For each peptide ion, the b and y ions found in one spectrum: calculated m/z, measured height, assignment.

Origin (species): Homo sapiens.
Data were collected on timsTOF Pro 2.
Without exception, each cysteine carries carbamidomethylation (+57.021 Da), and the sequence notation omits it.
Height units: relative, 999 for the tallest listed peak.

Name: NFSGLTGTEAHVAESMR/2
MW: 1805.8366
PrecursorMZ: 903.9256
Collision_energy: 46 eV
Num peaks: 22
393.191 662 y3
406.172 741 b4
519.256 988 b5
593.271 651 y5
620.304 505 b6
692.340 606 y6
778.373 618 b8
829.398 101 y7
900.436 584 y8
907.416 213 b9
978.453 314 b10
1029.478 819 y9
1115.512 292 b11
1130.526 640 y10
1187.547 662 y11
1214.580 359 b12
1285.617 999 b13
1288.595 629 y12
1401.679 292 y13
1458.701 685 y14
1501.692 505 b15
1632.732 887 b16

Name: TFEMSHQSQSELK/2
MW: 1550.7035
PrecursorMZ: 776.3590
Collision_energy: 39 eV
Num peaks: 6
249.123 999 b2
476.271 463 y4
861.356 272 b7
956.480 781 y8
1043.512 636 y9
1292.521 518 b11

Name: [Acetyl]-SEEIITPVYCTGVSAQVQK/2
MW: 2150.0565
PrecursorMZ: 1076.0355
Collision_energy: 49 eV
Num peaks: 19
259.092 373 b2
374.240 504 y3
388.135 994 b3
501.219 999 b4
502.298 217 y4
573.336 474 y5
614.303 500 b5
660.367 257 y6
715.351 580 b6
759.436 363 y7
816.457 379 y8
911.472 333 b8
917.505 96 y9
1077.536 212 y10
1240.599 217 y11
1339.667 409 y12
1436.720 50 y13
1537.768 232 y14
1650.852 363 y15

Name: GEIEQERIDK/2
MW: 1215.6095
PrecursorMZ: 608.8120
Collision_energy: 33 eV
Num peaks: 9
300.155 999 b3
429.198 885 b4
531.325 300 y4
660.367 728 y5
686.299 899 b6
788.426 671 y6
917.469 642 y7
1030.553 128 y8
1070.511 728 b9

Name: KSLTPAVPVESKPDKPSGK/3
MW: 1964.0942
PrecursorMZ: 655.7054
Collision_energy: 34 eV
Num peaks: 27
216.134 379 b2
364.701 999 y7++
388.219 533 y4
397.742 609 b8++
430.266 543 b4
472.264 324 y9++
516.314 220 y5
536.785 505 y10++
634.846 560 y12++
667.888 489 b13++
697.424 472 b7
728.394 390 y7
768.425 768 y15++
789.448 467 b15++
818.949 412 y16++
856.489 351 y8
875.491 318 y17++
881.491 307 b17++
893.545 450 b9
910.002 176 b18++
919.007 917 y18++
943.521 241 y9
1022.588 351 b10
1072.563 214 y10
1109.620 346 b11
1171.632 472 y11
1268.684 555 y12

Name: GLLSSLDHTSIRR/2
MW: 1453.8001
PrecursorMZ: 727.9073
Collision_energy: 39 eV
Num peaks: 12
371.229 168 b4
458.261 999 b5
531.336 84 y4
686.372 616 b7
769.443 672 y6
884.470 467 y7
924.479 821 b9
1011.511 458 b10
1084.586 607 y9
1124.595 747 b11
1171.618 383 y10
1280.696 812 b12

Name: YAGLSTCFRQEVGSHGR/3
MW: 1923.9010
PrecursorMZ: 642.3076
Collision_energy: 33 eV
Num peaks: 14
235.108 268 b2
292.129 297 b3
513.253 293 y5
513.265 215 y9++
586.800 429 y10++
612.321 215 y6
666.815 520 y11++
717.339 842 y12++
760.855 896 y13++
817.397 239 y14++
845.908 731 y15++
847.391 235 b15++
869.422 165 y8
881.426 999 y16++

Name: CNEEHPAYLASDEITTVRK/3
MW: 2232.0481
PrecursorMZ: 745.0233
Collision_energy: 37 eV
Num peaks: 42
275.081 553 b2
402.282 414 y3
404.123 292 b3
419.661 579 b7++
423.756 595 y7++
481.269 361 y8++
501.193 579 b8++
503.330 292 y4
524.785 388 y9++
533.166 558 b4
557.735 452 b9++
560.304 351 y10++
593.253 351 b10++
604.378 755 y5
616.846 446 y11++
636.769 675 b11++
670.225 436 b5
694.283 999 b12++
698.378 393 y12++
717.462 489 y6
758.804 266 b13++
767.278 510 b6
782.422 345 y14++
815.346 48 b14++
838.315 383 b7
846.504 181 y7
850.952 425 y15++
865.870 478 b15++
915.473 53 y16++
961.531 579 y8
979.995 584 y17++
1001.378 414 b8
1037.016 414 y18++
1048.563 308 y9
1114.462 165 b9
1119.600 340 y10
1185.499 138 b10
1232.684 313 y11
1272.531 112 b11
1387.558 53 b12
1395.748 324 y12
1516.601 335 b13

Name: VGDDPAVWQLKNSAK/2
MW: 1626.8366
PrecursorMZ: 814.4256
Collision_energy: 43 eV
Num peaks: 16
387.151 747 b4
419.225 473 y4
484.204 862 b5
547.320 315 y5
555.241 915 b6
654.309 662 b7
660.404 999 y6
788.462 515 y7
840.389 547 b8
968.447 568 b9
974.542 673 y8
1073.610 967 y9
1081.531 810 b10
1241.700 589 y11
1410.701 95 b13
1481.738 852 b14

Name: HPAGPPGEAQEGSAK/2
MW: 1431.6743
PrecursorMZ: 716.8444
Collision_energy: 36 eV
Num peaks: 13
218.150 493 y2
235.119 999 b2
306.156 380 b3
362.203 653 y4
363.178 559 b4
690.342 326 y7
819.384 440 y8
973.458 546 y10
1070.511 353 y11
1127.533 873 y12
1198.570 380 y13
1286.576 386 b14
1295.623 360 y14

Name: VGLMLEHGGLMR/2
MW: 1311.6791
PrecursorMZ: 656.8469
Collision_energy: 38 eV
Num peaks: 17
270.181 126 b3
306.159 217 y2
401.222 101 b4
419.243 104 y3
514.306 214 b5
533.286 331 y5
643.348 211 b6
670.345 143 y6
780.407 169 b7
799.388 269 y7
894.450 234 b9
912.472 999 y8
1007.534 162 b10
1043.512 178 y9
1138.575 130 b11
1156.597 133 y10
1213.618 159 y11

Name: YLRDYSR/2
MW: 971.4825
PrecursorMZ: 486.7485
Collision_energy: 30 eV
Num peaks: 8
425.214 944 y3
433.256 801 b3
540.241 999 y4
548.283 933 b4
696.342 966 y5
711.346 527 b5
798.378 867 b6
809.426 900 y6

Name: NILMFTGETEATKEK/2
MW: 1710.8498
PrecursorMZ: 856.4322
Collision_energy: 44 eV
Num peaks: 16
228.134 864 b2
341.218 999 b3
404.250 968 y3
472.259 989 b4
505.298 500 y4
576.335 395 y5
619.327 864 b5
705.378 437 y6
720.375 572 b6
806.425 656 y7
935.468 458 y8
992.490 926 y9
1093.537 884 y10
1240.606 843 y11
1371.646 552 y12
1484.730 479 y13

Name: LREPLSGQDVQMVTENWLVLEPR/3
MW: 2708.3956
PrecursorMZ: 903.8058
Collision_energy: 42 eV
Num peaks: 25
272.172 594 y2
401.214 471 y3
496.288 500 b4
498.759 971 b9++
514.298 481 y4
609.372 481 b5
612.323 952 b11++
613.367 914 y5
677.843 999 b12++
696.404 698 b6
726.451 603 y6
727.377 811 b13++
777.901 961 b14++
807.919 980 y13++
857.453 358 y14++
881.484 679 b8
912.530 659 y7
992.483 773 b17++
1026.573 104 y8
1095.579 641 b10
1155.616 358 y9
1256.663 405 y10
1355.732 528 y11
1486.772 198 y12
1683.837 189 b15